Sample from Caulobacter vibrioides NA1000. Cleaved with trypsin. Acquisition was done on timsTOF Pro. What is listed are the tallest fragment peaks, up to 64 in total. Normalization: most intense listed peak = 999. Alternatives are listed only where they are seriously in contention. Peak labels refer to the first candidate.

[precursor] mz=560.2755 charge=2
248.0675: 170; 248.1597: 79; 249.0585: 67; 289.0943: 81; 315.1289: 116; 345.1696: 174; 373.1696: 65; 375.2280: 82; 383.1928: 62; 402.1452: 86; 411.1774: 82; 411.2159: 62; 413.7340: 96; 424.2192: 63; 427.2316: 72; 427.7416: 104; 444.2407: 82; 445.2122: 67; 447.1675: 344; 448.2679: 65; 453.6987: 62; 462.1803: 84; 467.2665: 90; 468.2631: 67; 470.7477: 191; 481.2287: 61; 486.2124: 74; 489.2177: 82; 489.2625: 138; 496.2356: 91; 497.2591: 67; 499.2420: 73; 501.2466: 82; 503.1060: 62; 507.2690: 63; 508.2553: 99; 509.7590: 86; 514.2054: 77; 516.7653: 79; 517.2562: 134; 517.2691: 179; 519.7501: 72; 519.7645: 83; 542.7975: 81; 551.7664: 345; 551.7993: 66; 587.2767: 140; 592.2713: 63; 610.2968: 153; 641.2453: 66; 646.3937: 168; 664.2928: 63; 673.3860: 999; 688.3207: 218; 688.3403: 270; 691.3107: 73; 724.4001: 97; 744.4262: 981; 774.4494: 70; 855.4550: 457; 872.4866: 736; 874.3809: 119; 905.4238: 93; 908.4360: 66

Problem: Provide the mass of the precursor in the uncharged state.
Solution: With 1.00728 as the proton mass, (m/z − 1.00728) × 2 = 1118.536 Da.

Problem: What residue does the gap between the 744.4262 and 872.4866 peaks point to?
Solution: Subtraction gives 128.0604, which matches the residue mass of glutamine (Q) (128.0586).

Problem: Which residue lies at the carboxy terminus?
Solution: K (lysine).

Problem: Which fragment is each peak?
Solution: 375.2280 -> y3, 489.2625 -> y4, 673.3860 -> y6, 744.4262 -> y7, 872.4866 -> y8, 516.7653 -> y9++, 248.0675 -> b2, 447.1675 -> b4, 874.3809 -> b8, 855.4550 -> y8-NH3, 427.7416 -> y8-H2O++, 508.2553 -> y9-NH3++, 551.7664 -> precursor-NH3++, 315.1289 -> int. ANE

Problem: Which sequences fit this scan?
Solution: SC[+57.0215]QALANEVK, probability 0.99

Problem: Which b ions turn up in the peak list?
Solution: b2, b4 and b8.

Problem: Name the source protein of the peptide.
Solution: Uncharacterized protein (CCNA_03889, A0A0H3ICS0), residues 81 to 90.